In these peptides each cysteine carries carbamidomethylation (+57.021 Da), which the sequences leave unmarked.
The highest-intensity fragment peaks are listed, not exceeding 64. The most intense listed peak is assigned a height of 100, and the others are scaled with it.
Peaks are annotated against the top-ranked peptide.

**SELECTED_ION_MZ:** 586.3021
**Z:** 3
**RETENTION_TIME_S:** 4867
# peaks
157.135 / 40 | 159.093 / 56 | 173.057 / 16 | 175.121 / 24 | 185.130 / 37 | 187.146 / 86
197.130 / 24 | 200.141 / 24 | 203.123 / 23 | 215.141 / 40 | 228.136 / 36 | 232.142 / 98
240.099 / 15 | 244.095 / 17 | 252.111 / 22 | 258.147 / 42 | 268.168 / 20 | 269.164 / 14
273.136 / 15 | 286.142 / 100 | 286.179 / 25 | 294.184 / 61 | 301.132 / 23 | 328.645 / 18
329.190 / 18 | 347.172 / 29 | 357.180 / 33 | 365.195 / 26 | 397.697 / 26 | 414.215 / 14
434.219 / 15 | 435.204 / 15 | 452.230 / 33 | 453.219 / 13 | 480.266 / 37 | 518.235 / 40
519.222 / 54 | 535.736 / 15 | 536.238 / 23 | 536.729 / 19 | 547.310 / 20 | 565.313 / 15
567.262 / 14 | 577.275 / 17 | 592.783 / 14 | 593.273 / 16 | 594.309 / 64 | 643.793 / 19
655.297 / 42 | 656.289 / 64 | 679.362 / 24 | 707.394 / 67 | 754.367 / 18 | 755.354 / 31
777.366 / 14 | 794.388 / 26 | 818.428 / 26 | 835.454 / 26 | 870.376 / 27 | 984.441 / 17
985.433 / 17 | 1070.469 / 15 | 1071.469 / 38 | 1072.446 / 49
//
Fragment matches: y2 +FK 294.184, y3 +W 480.266, y4 +N 594.309, y5 +I 707.394, y6 +Q 835.454, b2 +LN 228.136, b3 +H 365.195, b4 +S 452.230, b5 +L 565.313, b6 +N 679.362, b7 +D 794.388, b7(2+) 397.697, y6-NH3 818.428, b4-H2O 434.219, b4-NH3 435.204, b5-H2O 547.310, b7-NH3 777.366, a2 200.141, int INW 414.215, W immonium 159.093
Leading candidate: LNHSLNDQQINWFK [99%]
Theoretical neutral mass: 1755.8693 Da | Error: +8.6 ppm | Intensity explained: 32% | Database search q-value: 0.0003 | Taxon: Bombyx mori | Precursor neutral mass: 1755.884 Da
Likely also present: DGLALTLSNDVHGNDGR, 3+, precursor 585.29. Ions: b2 173.057, y1 175.121, y2 232.142, b3 286.142, y3 347.172, b4 357.180, y5 518.235, y6 655.297, y7 754.367, y10 1070.469

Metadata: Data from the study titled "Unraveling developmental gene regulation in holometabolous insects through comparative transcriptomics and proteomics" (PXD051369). Sample source (organism): Bombyx mori. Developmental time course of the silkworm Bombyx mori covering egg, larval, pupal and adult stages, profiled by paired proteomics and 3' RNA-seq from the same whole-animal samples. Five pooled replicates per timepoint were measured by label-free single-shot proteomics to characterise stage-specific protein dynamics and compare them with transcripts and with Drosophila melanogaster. Conditions of this sample: material: whole animal; time: egg, freshly laid (white); stage: egg. Protease: trypsin. Note that the data were acquired on Orbitrap Exploris 480 with HCD fragmentation.